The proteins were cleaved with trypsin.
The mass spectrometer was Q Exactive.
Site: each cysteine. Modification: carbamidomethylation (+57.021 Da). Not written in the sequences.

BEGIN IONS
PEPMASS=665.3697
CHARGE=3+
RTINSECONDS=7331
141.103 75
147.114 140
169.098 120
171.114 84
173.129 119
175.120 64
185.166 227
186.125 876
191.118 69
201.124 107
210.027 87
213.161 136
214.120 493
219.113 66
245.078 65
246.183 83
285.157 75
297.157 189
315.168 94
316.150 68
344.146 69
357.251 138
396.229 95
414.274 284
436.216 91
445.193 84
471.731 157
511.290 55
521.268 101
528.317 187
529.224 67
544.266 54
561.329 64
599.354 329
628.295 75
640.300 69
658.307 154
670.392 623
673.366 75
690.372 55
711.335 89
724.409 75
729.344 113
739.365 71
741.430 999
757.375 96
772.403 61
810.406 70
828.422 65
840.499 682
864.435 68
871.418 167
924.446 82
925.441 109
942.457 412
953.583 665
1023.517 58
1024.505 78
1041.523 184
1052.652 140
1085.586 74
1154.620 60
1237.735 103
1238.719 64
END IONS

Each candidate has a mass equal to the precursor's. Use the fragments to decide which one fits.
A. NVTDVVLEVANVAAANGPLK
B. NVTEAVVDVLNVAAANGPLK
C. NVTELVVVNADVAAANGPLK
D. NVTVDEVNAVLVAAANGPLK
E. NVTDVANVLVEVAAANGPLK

It is D, NVTVDEVNAVLVAAANGPLK. In terms of matched b and y ions, the counts are 11 for A, 12 for B, 11 for C, 19 for D and 11 for E.

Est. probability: 99%
Fragment ions: y8 = 741.43, a2 = 186.13, y9 = 840.50, y10 = 953.58, y7 = 670.39, b2 = 214.12, b9 = 942.46, y6 = 599.35, y4 = 414.27, int(VL-CO) = 185.17, b3-H2O = 297.16, y5 = 528.32, b10 = 1041.52, b8 = 871.42, b6 = 658.31, y11 = 1052.65, y1 = 147.11, y3 = 357.25, int(VL) = 213.16, int(VT-CO) = 173.13, int(VT) = 201.12, y13 = 1237.74, b7 = 757.38, b4-H2O = 396.23, b3 = 315.17, int(AV) = 171.11, int(TVDE) = 445.19, b9-H2O = 924.45, b10-NH3 = 1024.51, int(VNA) = 285.16, y8-NH3 = 724.41, b7-H2O = 739.37, b6-H2O = 640.30, int(VDE) = 344.15, int(TVD) = 316.15, int(DE) = 245.08, b11 = 1154.62, b10-H2O = 1023.52, y5-NH3 = 511.29